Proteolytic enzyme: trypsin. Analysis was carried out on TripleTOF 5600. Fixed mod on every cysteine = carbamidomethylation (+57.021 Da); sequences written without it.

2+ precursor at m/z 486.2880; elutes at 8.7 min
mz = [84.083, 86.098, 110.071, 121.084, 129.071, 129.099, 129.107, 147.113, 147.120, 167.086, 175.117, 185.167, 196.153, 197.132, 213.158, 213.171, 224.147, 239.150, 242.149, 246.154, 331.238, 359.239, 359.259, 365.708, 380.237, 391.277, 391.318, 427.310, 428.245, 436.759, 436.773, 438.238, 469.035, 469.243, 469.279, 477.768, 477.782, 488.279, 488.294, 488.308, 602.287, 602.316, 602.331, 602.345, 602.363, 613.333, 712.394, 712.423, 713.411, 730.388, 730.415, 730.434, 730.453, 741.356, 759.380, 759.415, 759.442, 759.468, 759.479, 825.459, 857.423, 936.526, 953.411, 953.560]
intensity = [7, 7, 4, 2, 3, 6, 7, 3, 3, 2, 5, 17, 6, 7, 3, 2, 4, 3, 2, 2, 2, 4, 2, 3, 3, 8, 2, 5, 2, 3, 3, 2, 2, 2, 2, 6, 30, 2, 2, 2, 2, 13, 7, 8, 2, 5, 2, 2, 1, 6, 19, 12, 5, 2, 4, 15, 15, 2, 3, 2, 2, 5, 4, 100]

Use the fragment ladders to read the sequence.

The precursor's neutral mass is 970.561 Da, given m/z 486.2880 and charge 2+.

Reading the y ions from the C-terminus, with water plus a proton (19.018) as the start:
y1 175.117: +156.099 = R
y2 246.154: +71.037 = A
y3 359.239: +113.085 = L/I
y4 488.279: +129.040 = E
y5 602.331: +114.052 = N
y6 730.415: +128.084 = K
The last y ion falls 241.15 short of MH+, which corresponds to a mass that would fit L/I + Q

b ions read from the N-terminal end; the starting point is a proton (1.007):
b2 242.149: +241.142 = a mass that would fit L/I + Q
b? 613.333: +371.184 = a gap of unknown composition
Beyond the last b ion, up to the whole peptide (MH+, less water): 340.23 = a gap of unknown composition

That gives [gap 241.142]KNELAR; these steps do not settle the rest. Mass does not tell L from I, so L stands for either.

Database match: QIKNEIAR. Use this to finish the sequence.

QI weighs 241.143, for the gap of 241.142.
Calculated mass 970.556 Da; observed 970.561 Da.

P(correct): 90%
Assigned peaks: 175.117 y1; 246.154 y2; 359.239 y3; 488.279 y4; 602.331 y5; 730.415 y6; 365.708 y6++; 242.149 b2; 613.333 b5; 712.394 y6-H2O; 477.768 precursor-NH3++; 86.098 immonium L/I